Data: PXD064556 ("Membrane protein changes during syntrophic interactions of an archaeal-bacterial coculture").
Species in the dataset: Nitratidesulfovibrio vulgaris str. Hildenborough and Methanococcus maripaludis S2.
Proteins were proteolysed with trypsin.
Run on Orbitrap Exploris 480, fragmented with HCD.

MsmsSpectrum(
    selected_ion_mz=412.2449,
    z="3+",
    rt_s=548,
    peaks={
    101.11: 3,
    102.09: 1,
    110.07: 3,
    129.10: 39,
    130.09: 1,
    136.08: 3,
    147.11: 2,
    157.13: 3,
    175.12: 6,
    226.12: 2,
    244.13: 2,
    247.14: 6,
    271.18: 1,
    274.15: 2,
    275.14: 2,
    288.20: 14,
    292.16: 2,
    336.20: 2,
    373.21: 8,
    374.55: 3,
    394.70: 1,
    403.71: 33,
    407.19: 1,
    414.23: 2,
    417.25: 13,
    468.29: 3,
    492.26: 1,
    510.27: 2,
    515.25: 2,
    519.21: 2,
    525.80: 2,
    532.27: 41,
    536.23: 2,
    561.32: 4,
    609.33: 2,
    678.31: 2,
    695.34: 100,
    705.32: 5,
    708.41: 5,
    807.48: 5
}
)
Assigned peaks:
101.11  K immonium
110.07  H immonium
129.10  y1-H2O
130.09  y1-NH3
147.11  y1
157.13  a2
373.21  y3
374.55  y10+++
468.29  y8++
492.26  y4-H2O
510.27  y4
525.80  y9++
561.32  y10++
609.33  y5
708.41  y6
807.48  y7
Call: IADKVVVHPEK - 90%
PTMs: none
Calculated mass: 1233.7081 Da
Explained intensity: 26%
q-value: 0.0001
Protein: Ferredoxin (porF, Q6LX50)
Protein's organism: Methanococcus maripaludis
Measured neutral mass: 1233.713 Da